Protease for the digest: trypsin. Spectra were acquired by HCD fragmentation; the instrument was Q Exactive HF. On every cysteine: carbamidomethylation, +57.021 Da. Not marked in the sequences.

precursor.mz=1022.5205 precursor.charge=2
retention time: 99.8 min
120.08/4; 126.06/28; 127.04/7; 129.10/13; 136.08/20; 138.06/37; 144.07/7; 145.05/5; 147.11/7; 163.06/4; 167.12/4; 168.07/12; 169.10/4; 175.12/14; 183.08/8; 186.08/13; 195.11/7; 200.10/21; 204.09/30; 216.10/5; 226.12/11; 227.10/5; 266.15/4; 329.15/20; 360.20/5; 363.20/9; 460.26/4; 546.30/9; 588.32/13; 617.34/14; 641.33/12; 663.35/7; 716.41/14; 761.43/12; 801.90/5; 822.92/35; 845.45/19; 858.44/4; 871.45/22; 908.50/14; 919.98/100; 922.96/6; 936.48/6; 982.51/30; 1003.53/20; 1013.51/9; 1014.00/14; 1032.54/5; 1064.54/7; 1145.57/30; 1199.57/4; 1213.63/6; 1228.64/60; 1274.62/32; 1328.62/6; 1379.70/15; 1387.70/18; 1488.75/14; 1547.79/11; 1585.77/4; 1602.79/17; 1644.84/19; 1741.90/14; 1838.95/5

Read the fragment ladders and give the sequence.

Precursor (2+) at m/z 1022.5205: neutral mass 2043.026 Da.

y-ion series, C-terminus onward, starting at 19.018 (water plus a proton):
y1 175.12: +156.10 = R
y3 360.20: +185.08 = a mass that would fit A + N, or G + Q
y5 546.30: +186.10 = a mass that would fit S + V
y6 617.34: +71.04 = A
y7 716.41: +99.07 = V
y8 845.45: +129.04 = E
y9 982.51: +137.06 = H
y10 1145.57: +163.06 = Y
y11 1274.62: +129.05 = E
y12 1387.70: +113.08 = L/I
y13 1488.75: +101.05 = T
y14 1602.79: +114.04 = N
Intact peptide (MH+) less the final y ion: 441.24 = a gap that this step does not resolve

b series, N-terminal end first, starting from the mass of a proton (1.007):
b2 200.10: +199.09 = a mass that would fit A + Q
b3 329.15: +129.05 = E
b ion 1199.57: +870.42 = a gap that this step does not resolve
b ion 1328.62: +129.05 = E
b ion 1585.77: +257.15 = a mass that would fit E + K, or R + T

The complement of y 1602.79 lies 113.10 from b 329.15: L/I
The complement of y 546.30 lies 87.03 from b 1585.77: S
The complement of y 360.20 lies 99.07 from b 1585.77: V

Putting the steps together: [199.09]ELNTLEYHEVASV[185.08]R. This is not a full sequence. Each L may be isoleucine.

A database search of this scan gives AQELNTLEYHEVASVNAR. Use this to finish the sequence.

Gap 199.09 -> AQ (199.096)
Gap 185.08 -> NA (185.080)
Total: 2043.002 Da calculated, 2043.026 Da from the precursor.

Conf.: 99%
Identified fragments:
y1	175.12
y3	360.20
y5	546.30
y6	617.34
y7	716.41
y8	845.45
y9	982.51
y10	1145.57
y11	1274.62
y12	1387.70
y13	1488.75
y14	1602.79
y14^2+	801.90
y15^2+	858.44
y16^2+	922.96
b2	200.10
b3	329.15
b10	1199.57
b11	1328.62
b14	1585.77
b2-NH3	183.08
p-H2O^2+	1013.51
p-NH3^2+	1014.00
Y immonium	136.08